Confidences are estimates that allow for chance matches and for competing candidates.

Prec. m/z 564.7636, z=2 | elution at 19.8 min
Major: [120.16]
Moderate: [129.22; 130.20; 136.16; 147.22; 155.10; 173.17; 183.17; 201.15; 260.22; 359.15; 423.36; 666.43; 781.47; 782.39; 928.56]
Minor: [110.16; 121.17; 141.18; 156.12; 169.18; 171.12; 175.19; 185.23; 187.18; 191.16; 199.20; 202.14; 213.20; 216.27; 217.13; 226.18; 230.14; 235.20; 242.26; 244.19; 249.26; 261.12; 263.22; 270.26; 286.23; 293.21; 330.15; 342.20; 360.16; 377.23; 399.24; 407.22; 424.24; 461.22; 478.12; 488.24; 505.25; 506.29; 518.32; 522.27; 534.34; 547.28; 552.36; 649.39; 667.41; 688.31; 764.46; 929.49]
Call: EAFDNEYLK, confident, 99%
PTMs: none | Molecular formula: C51H73N11O18 | Matched intensity: 64% | Bonds covered: 7 of 8 | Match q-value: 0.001 | From protein: Pentatricopeptide repeat-containing protein 2, mitochondrial (LOC552071, A0A7M7GLW3) | Residues: 139-147 | Measured neutral mass: 1127.513 Da | Specificity: one end was not made by the enzyme | Residues the ladder does not order: E1-A2
Labelled peaks: 120.16 -> immonium F; 129.22 -> y1-H2O+; 130.20 -> y1-NH3+; 136.16 -> immonium Y; 147.22 -> y1+; 173.17 -> a2+; 183.17 -> b2-H2O+; 201.15 -> b2+; 242.26 -> y2-H2O+; 260.22 -> y2+; 330.15 -> b3-H2O+; 423.36 -> y3+; 424.24 -> y3+ isotope; 534.34 -> y4-H2O+; 552.36 -> y4+; 649.39 -> y5-NH3+; 666.43 -> y5+; 667.41 -> y5+ isotope; 688.31 -> b6-H2O+; 764.46 -> y6-NH3+; 781.47 -> y6+; 782.39 -> y6+ isotope; 928.56 -> y7+; 929.49 -> y7+ isotope

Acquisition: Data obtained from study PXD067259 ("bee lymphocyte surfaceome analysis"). Source organism: Apis mellifera. Conditions of this sample: material: hemocytes; extract: cell-surface tryptic shaving peptides. Proteins were cut into peptides with trypsin. Acquisition: HCD on Orbitrap Exploris 240. MS2 resolution: low (0.5 m/z tolerance).